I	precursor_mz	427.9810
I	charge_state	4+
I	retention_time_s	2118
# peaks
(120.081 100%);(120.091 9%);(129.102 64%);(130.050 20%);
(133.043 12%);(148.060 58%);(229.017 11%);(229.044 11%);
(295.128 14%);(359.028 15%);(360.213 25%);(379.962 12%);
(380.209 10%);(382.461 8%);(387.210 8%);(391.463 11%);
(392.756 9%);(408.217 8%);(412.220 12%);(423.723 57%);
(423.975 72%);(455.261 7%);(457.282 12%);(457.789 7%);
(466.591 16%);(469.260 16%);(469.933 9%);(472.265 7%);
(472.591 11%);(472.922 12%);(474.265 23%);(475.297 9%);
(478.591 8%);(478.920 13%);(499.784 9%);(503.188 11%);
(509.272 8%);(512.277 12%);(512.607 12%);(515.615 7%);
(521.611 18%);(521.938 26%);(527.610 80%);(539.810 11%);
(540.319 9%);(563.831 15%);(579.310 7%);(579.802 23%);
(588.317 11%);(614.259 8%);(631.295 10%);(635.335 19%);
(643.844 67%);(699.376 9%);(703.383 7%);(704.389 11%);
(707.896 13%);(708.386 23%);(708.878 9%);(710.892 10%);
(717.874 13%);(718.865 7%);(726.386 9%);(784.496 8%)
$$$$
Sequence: KC(cam)GGIDKR(me2)TIEKFE, 45%; KC(cam)GGIDK(me2)RTIEKFE, 35%; KC(cam)GGIDKRTIEK(me2)FE, 5%
Precursor neutral mass: 1707.895 Da
Matched peaks (top candidate):
* 120.081 = imm. F
* 130.050 = y1-H2O
* 133.043 = imm. C(cam)
* 148.060 = y1
* 295.128 = y2
* 360.213 = y8^3
* 423.723 = p-NH3^4
* 423.975 = p-NH3^4+i
* 455.261 = y11^3
* 472.265 = b8^2
* 474.265 = y12^3
* 527.610 = y13^3
* 539.810 = y8^2
* 588.317 = y9-H2O^2
* 614.259 = b6-NH3
* 631.295 = b6
* 635.335 = b11-NH3^2
* 643.844 = b11^2
* 699.376 = b12-NH3^2
* 707.896 = b12^2
* 710.892 = y12^2

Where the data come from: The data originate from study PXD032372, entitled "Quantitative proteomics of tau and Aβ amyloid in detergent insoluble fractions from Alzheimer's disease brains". Source species: Homo sapiens. Enzyme used for proteolysis: Lys-N. These are HCD spectra acquired on Orbitrap Eclipse.